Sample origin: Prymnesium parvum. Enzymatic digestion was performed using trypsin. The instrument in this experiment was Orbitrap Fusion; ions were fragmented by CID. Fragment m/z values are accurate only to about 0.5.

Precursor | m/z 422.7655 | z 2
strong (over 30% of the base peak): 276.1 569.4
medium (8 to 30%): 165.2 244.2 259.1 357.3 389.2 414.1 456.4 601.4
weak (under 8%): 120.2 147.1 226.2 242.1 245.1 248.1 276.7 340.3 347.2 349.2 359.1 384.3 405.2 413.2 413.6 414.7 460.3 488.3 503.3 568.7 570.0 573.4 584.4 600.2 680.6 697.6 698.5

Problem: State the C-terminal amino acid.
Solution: Lysine, written K.

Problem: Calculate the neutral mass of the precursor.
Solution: The calculation (m/z − 1.00728) × 2 returns 843.516 Da.

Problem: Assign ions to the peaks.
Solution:
244.2 → y2
357.3 → y3
456.4 → y4
569.4 → y5
697.6 → y6
276.1 → b2
389.2 → b3
488.3 → b4
601.4 → b5
226.2 → y2-H2O
259.1 → b2-NH3
460.3 → a4

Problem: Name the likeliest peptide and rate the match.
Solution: FQLVLPK
Estimated probability: 99%

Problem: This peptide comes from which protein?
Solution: Uncharacterized protein (AB1Y20_009519, A0AB34K4G8), residues 623 to 629.

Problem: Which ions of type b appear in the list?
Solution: b2, b3, b4 and b5.